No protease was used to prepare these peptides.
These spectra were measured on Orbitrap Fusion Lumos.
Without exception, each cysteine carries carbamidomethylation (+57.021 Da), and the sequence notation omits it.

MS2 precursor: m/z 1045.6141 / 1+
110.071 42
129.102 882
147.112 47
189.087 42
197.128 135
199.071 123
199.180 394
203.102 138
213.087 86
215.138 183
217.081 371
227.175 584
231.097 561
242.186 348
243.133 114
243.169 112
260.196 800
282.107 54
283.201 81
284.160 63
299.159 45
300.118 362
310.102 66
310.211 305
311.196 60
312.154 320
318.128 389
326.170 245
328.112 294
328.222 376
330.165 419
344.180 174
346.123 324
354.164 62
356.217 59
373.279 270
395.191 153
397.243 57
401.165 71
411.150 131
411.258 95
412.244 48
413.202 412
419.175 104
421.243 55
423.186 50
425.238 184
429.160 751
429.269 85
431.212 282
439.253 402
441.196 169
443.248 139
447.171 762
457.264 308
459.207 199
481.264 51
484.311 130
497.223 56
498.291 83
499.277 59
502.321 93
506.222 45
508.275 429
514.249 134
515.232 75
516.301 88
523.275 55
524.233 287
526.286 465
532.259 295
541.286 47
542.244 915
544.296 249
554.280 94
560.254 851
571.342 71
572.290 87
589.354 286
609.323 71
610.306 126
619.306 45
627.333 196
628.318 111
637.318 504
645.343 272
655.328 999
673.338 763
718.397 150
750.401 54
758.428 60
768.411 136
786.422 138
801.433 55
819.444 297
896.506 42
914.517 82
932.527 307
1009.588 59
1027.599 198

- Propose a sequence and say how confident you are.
  1) ILTESEIKL, 99%

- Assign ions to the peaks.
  [(260.196, "y2"), (373.279, "y3"), (502.321, "y4"), (589.354, "y5"), (718.397, "y6"), (819.444, "y7"), (932.527, "y8"), (227.175, "b2"), (328.222, "b3"), (457.264, "b4"), (544.296, "b5"), (673.338, "b6"), (786.422, "b7"), (914.517, "b8"), (242.186, "y2-H2O"), (484.311, "y4-H2O"), (571.342, "y5-H2O"), (801.433, "y7-H2O"), (439.253, "b4-H2O"), (526.286, "b5-H2O"), (655.328, "b6-H2O"), (768.411, "b7-H2O"), (896.506, "b8-H2O"), (199.180, "a2"), (429.269, "a4"), (516.301, "a5"), (645.343, "a6"), (758.428, "a7"), (1027.599, "p-H2O"), (300.118, "internal-TES-H2O"), (312.154, "internal-SEI-H2O"), (318.128, "internal-TES"), (326.170, "internal-LTE-H2O"), (328.112, "internal-ESE-H2O"), (330.165, "internal-SEI"), (344.180, "internal-LTE"), (346.123, "internal-ESE"), (431.212, "internal-LTES"), (447.171, "internal-TESE"), (459.207, "internal-ESEI")]

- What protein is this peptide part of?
  Translin-associated protein X (TSNAX, Q99598, Homo sapiens), residues 86 to 94.

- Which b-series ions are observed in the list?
  b2, b3, b4, b5, b6, b7 and b8.